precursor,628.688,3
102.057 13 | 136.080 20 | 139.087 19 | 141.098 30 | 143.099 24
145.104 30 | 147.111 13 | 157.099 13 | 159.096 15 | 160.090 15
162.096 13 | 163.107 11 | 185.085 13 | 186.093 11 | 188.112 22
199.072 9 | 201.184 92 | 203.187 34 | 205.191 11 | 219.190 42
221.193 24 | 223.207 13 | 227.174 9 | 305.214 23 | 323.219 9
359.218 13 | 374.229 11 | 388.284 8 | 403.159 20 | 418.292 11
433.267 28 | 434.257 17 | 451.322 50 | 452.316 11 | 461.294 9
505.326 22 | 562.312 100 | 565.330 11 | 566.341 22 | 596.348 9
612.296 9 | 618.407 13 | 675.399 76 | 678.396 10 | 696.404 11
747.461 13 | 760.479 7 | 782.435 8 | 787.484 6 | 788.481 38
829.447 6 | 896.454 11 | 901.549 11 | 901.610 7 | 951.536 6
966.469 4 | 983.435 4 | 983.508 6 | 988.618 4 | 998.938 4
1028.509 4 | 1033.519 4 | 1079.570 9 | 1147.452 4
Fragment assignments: y_1 451.322; y_2 566.341; y_4 782.435; y_5 896.454; y_6 983.508; b_1 433.267; b_2 562.312; b_3 675.399; b_4 788.481; b_5 901.549; b_6 988.618; y_6-NH3 966.469; y_7-NH3 1079.570; cleaved tag 305.214
Assignment: (itraq8)-QELILSNSEDK(itraq8)
Est. probability: 0.99
Calculated monoisotopic mass: 1883.0461 Da
Explained intensity: 34%
From protein: Coatomer subunit alpha (COPA, P53621)
Protein positions: 261-271
Organism: Homo sapiens
Observed mass: 1883.042 Da
Order not shown by the fragments: S8-E9

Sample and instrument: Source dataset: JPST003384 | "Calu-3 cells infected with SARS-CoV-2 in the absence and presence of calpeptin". The sample was prepared from Homo sapiens. Cell lysate proteins digested and fractionated (apparently cation exchange, CEX fractions); 85 min LC gradient on a TripleTOF 5600. Sample details: strain: Calu-3; material: cells. Enzyme used for proteolysis: trypsin. Which instrument? TripleTOF 5600.